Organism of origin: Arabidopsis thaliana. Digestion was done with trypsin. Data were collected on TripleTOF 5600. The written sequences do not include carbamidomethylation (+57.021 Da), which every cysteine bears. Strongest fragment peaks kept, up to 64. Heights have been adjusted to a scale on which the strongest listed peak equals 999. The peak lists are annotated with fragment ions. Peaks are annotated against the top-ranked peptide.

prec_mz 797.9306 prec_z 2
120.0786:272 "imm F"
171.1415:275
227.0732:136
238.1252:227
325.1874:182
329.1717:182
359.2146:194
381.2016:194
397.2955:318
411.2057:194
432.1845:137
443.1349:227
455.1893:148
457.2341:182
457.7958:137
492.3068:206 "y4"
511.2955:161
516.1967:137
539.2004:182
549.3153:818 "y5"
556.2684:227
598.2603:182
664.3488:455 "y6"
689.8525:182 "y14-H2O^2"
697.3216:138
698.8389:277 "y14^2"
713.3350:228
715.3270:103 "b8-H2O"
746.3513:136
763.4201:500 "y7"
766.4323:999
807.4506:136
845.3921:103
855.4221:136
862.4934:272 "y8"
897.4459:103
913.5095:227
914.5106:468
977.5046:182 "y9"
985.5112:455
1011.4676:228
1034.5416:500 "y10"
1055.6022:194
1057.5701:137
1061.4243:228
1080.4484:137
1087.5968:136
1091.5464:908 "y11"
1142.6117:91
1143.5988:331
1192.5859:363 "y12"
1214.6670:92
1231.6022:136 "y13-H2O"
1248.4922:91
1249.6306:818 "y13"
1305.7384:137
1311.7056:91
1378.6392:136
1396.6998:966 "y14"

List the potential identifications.
1. VVFGTGGDVVDGFGIR (confident, 99%)

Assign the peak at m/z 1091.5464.
m/z 1091.5464 is assigned as y11, that is, the last 11 residues (GGDVVDGFGIR), charge 1+.

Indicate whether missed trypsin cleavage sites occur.
Count: 0.

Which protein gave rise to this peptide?
(thale cress) hypothetical protein (AXX17_At3g43230, A0A178VJM9), residues 147 to 162.